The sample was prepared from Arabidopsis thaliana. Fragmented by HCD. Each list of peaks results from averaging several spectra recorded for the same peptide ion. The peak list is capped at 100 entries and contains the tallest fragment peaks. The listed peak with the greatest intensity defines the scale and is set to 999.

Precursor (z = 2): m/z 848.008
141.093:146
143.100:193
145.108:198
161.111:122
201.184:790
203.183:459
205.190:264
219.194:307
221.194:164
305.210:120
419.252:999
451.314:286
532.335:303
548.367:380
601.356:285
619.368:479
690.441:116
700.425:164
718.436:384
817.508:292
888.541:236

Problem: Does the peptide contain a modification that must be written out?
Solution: Yes - an iTRAQ 8-plex tag on the N-terminus, carbamidomethylation on C8 and an iTRAQ 8-plex tag on K10.

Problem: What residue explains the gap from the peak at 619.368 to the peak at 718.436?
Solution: Difference 99.068, in line with valine (V) (residue mass 99.068).

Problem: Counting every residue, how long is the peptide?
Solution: Length: 10 residues.

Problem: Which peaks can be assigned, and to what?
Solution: 451.314 (y1), 548.367 (y2), 419.252 (b1), 532.335 (b2), 619.368 (b3), 718.436 (b4), 817.508 (b5), 888.541 (b6), 601.356 (b3-H2O), 700.425 (b4-H2O), 690.441 (a4), 305.210 (whole tag)

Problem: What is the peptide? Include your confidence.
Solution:
* [+304.2054]-NISVVAVC[+57.0215]PK[+304.2054]: 0.99

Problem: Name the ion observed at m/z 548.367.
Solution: For m/z 548.367, the assignment is y2: the last 2 residues (PK), charge 1+.

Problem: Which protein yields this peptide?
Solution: Ketol-acid reductoisomerase, chloroplastic (At3g58610, Q05758), residues 237 to 246.

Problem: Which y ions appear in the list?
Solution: y1 and y2.